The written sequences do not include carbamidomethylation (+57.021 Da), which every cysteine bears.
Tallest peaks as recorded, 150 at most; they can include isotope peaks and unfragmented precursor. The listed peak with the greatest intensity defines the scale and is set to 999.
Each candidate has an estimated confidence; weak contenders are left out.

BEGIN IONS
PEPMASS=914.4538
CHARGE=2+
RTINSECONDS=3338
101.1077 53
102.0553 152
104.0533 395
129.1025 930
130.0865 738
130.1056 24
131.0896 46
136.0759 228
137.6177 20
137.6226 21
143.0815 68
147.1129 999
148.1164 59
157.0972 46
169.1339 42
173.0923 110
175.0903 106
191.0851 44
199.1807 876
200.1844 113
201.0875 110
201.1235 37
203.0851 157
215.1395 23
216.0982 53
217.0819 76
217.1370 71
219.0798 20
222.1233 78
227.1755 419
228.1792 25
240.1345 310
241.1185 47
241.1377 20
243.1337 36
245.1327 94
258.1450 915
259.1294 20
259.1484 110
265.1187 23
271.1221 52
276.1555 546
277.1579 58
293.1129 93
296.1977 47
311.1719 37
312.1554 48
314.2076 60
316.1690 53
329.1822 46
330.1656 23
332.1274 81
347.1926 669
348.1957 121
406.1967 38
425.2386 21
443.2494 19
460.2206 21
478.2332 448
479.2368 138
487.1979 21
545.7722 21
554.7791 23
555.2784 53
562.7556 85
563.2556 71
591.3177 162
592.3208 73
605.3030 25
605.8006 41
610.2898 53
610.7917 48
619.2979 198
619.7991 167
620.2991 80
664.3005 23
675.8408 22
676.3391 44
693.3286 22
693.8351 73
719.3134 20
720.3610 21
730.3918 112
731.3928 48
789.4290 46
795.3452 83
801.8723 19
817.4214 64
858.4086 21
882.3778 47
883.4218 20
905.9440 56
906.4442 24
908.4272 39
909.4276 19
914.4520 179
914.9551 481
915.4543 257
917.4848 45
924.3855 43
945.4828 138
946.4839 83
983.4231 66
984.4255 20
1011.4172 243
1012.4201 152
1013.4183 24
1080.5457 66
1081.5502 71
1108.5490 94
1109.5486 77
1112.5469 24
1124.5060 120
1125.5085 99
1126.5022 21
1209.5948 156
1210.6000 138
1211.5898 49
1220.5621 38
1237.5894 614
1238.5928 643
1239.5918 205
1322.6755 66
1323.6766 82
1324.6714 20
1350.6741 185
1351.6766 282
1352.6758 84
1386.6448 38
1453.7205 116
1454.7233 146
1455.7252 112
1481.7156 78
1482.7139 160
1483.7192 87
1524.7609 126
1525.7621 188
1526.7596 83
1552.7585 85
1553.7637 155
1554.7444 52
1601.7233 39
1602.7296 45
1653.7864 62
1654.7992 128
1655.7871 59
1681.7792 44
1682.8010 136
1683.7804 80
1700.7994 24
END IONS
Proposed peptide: ILSEMRSQYEIMAEK
Probability: 99%
Other candidates: none
PTMs: none
Chemical formula: C78H130N20O26S2
Calculated mass: 1826.8907 Da
Matched intensity: 79%
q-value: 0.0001
Protein match: Keratin, type I cytoskeletal 19 (Krt19, P19001)
Residues: 251-265
Protein's organism: Mus musculus
Measured neutral mass: 1826.893 Da
Labelled peaks: K immonium at 101.11; E immonium at 102.06; M immonium at 104.05; y1-H2O at 129.10; y1-NH3 at 130.09; y1-H2O isotope at 130.11; y1-NH3 isotope at 131.09; Y immonium at 136.08; y1 at 147.11; y1 isotope at 148.12; internal AE-CO at 173.09; internal MA-CO at 175.09; a2 at 199.18; a2 isotope at 200.18; internal AE at 201.09; internal LS at 201.12; internal MA at 203.09; internal EI-CO at 215.14; internal SQ at 216.10; internal SE at 217.08; internal IM-CO at 217.14; b2 at 227.18; b2 isotope at 228.18; internal EI at 243.13; internal IM at 245.13; y2-H2O at 258.15; y2-NH3 at 259.13; y2-H2O isotope at 259.15; internal YE-CO at 265.12; y2 at 276.16; y2 isotope at 277.16; internal YE at 293.11; b3-H2O at 296.20; b3 at 314.21; internal IMA at 316.17; y3-H2O at 329.18; y3-NH3 at 330.17; internal MAE at 332.13; y3 at 347.19; y3 isotope at 348.20; internal YEI at 406.20; b4-H2O at 425.24; b4 at 443.25; y4-H2O at 460.22; y4 at 478.23; y4 isotope at 479.24; b9-H2O 2+ at 545.77; b9 2+ at 554.78; y5 at 591.32; y5 isotope at 592.32; b10-H2O 2+ at 610.29; b10-H2O 2+ isotope at 610.79; b10 2+ at 619.30; b10 2+ isotope at 619.80; b10 2+ 2nd isotope at 620.30; b11 2+ at 675.84; y11 2+ at 693.33; y6 at 720.36; b6 at 730.39; b6 isotope at 731.39; a7 at 789.43; b7 at 817.42; y7 at 883.42; prec-NH3 2+ at 905.94; prec-NH3 2+ isotope at 906.44; prec 2+ at 914.45; a8 at 917.48; b8 at 945.48; b8 isotope at 946.48; a9 at 1080.55; a9 isotope at 1081.55; b9 at 1108.55; b9 isotope at 1109.55; a10 at 1209.59; a10 isotope at 1210.60; b10-NH3 at 1220.56; b10 at 1237.59; b10 isotope at 1238.59; b10 2nd isotope at 1239.59; a11 at 1322.68; a11 isotope at 1323.68; a11 2nd isotope at 1324.67; b11 at 1350.67; b11 isotope at 1351.68; b11 2nd isotope at 1352.68; a12 at 1453.72; a12 isotope at 1454.72; a12 2nd isotope at 1455.73; b12 at 1481.72; a13 at 1524.76; a13 isotope at 1525.76; a13 2nd isotope at 1526.76; b13 at 1552.76; b13 isotope at 1553.76; y13 at 1601.72; y13 isotope at 1602.73; b14 at 1681.78

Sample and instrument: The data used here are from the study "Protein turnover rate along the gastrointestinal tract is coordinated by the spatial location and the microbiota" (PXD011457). The analysed material came from Mus musculus. Sample details: fraction: SAX fraction pH 3. Peptides were generated by digestion with trypsin. The peptide ions were fragmented by HCD.